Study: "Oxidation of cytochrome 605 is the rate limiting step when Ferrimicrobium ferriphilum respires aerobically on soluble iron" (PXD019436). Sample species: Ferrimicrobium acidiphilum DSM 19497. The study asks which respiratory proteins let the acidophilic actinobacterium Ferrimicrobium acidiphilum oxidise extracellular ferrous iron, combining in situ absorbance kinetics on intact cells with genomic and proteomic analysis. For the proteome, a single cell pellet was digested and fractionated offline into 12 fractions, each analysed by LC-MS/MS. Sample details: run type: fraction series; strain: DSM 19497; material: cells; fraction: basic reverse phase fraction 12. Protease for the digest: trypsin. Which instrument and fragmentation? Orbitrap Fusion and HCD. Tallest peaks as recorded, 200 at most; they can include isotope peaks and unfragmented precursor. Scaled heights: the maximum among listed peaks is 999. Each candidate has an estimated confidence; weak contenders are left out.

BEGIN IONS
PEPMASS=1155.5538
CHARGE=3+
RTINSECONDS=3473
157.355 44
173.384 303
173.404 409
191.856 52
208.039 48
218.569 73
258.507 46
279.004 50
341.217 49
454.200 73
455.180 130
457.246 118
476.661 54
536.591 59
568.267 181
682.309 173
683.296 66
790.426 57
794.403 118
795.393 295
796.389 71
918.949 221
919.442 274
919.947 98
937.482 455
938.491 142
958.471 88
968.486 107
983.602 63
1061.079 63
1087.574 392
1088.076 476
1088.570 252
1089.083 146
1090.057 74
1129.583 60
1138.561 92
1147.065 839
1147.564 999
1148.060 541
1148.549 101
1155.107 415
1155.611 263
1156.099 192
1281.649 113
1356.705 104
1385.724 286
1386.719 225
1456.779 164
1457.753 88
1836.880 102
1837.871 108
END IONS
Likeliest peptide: EN(-nh3)DLLNLYDVPPYVPNTQDSGSIPFVDFANK (prob. 35%)
Precursor neutral mass: 3463.640 Da
Peaks accounted for: 341.22 = internal LLN, 455.18 = b4, 457.25 = internal VPPY, 568.27 = b5, 682.31 = b6, 795.39 = b7, 918.95 = y17(2+), 937.48 = y8, 938.49 = y8+i, 968.49 = y18(2+), 1138.56 = y21-NH3(2+), 1147.07 = y21(2+), 1147.56 = y21(2+)+i, 1148.06 = y21(2+)+2i, 1281.65 = y12, 1836.88 = y17, 1837.87 = y17+i